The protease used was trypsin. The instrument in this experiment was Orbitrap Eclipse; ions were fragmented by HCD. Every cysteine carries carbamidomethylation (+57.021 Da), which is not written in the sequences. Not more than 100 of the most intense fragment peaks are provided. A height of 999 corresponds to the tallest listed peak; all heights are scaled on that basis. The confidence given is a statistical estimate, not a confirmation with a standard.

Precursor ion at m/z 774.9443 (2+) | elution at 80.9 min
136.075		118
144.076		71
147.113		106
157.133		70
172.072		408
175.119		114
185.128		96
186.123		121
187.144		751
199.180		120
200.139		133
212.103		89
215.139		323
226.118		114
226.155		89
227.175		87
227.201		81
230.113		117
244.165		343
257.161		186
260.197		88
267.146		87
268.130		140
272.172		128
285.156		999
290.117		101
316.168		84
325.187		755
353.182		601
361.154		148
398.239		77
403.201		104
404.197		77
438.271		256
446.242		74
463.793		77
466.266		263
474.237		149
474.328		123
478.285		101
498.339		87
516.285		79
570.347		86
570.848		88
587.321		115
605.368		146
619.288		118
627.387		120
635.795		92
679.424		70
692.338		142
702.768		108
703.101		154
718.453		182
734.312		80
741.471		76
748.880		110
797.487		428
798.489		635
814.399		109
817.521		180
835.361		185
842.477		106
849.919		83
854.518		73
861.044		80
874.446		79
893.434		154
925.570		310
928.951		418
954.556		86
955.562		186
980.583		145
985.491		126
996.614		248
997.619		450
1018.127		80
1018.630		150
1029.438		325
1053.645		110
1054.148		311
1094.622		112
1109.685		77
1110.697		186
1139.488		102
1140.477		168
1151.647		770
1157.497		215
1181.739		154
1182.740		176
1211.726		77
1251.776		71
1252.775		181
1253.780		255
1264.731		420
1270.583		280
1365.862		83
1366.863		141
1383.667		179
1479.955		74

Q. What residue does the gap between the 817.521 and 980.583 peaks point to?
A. The match is tyrosine (Y): gap 163.062, residue mass 163.063.

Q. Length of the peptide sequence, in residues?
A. 14 amino acid residues.

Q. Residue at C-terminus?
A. K (lysine).

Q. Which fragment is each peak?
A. 136.075 imm Y, 144.076 a(2), 147.113 y(1), 172.072 b(2), 257.161 a(3), 260.197 y(2), 267.146 b(3)-H2O, 268.130 b(3)-NH3, 285.156 b(3), 398.239 b(4), 474.328 y(4), 605.368 y(5), 718.453 y(6), 817.521 y(7), 980.583 y(8), 1094.622 y(9), 1151.647 y(10), 1264.731 y(11)

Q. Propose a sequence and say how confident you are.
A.
#1 NGLIGNYVLMTLLK [very high, 99%]
Further peaks fit a co-eluting peptide: TIAGKEQLLIAAIAKGLEIIPR, charge 3, m/z 773.48; its peaks: 175.119 y(1), 215.139 b(2), 272.172 y(2), 498.339 y(4), 797.487 y(7), 954.556 b(9), 996.614 y(9), 1251.776 y(12)